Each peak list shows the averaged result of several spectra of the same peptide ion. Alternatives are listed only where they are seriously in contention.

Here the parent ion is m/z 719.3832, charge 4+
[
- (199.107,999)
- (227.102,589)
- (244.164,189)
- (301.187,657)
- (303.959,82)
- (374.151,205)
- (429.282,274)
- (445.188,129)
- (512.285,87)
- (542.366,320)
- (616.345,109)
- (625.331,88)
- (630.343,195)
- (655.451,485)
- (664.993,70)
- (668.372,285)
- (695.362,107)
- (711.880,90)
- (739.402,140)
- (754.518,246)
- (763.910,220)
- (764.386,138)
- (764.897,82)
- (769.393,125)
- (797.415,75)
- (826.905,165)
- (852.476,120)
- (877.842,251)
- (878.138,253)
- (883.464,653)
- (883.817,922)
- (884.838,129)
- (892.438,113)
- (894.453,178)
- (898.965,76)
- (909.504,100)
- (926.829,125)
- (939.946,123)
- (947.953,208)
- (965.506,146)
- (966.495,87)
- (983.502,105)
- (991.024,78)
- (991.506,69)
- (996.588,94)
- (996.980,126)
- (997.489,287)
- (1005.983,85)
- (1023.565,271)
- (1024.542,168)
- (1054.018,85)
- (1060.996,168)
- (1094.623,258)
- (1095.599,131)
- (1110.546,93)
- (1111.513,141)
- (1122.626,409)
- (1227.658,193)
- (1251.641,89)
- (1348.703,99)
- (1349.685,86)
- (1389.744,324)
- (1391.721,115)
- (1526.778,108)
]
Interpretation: PEPVRTVDALGNVHYDDNQVILKGPK
Confidence in the match: 99%
Calculated monoisotopic mass: 2873.5036 Da; Bonds covered: 15 of 25; Taxon: Escherichia coli
Peak identities:
[
- (199.107,999) a2
- (227.102,589) b2
- (244.164,189) y2
- (301.187,657) y3
- (303.959,82) ?
- (374.151,205) ?
- (429.282,274) y4
- (445.188,129) ?
- (512.285,87) ?
- (542.366,320) y5
- (616.345,109) b12-H2O++
- (625.331,88) b12++
- (630.343,195) ?
- (655.451,485) y6
- (664.993,70) b18+++
- (668.372,285) PVRTVD internal
- (695.362,107) y12++
- (711.880,90) ?
- (739.402,140) ?
- (754.518,246) y7
- (763.910,220) y13++
- (764.386,138) ?
- (764.897,82) ?
- (769.393,125) ?
- (797.415,75) ?
- (826.905,165) ?
- (852.476,120) ?
- (877.842,251) ?
- (878.138,253) ?
- (883.464,653) y24+++
- (883.817,922) ?
- (884.838,129) ?
- (892.438,113) ?
- (894.453,178) b8
- (898.965,76) y16++
- (909.504,100) ?
- (926.829,125) ?
- (939.946,123) b17++
- (947.953,208) ?
- (965.506,146) b9
- (966.495,87) b9 iso1
- (983.502,105) ?
- (991.024,78) y18++
- (991.506,69) ?
- (996.588,94) y9
- (996.980,126) b18++
- (997.489,287) b18++ iso1
- (1005.983,85) ?
- (1023.565,271) ?
- (1024.542,168) ?
- (1054.018,85) ?
- (1060.996,168) b19++
- (1094.623,258) y10-NH3
- (1095.599,131) ?
- (1110.546,93) b20++
- (1111.513,141) ?
- (1122.626,409) ?
- (1227.658,193) ?
- (1251.641,89) ?
- (1348.703,99) b13
- (1349.685,86) b13 iso1
- (1389.744,324) y12
- (1391.721,115) ?
- (1526.778,108) y13
]

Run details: The sample comes from Escherichia coli. Fragmented by HCD.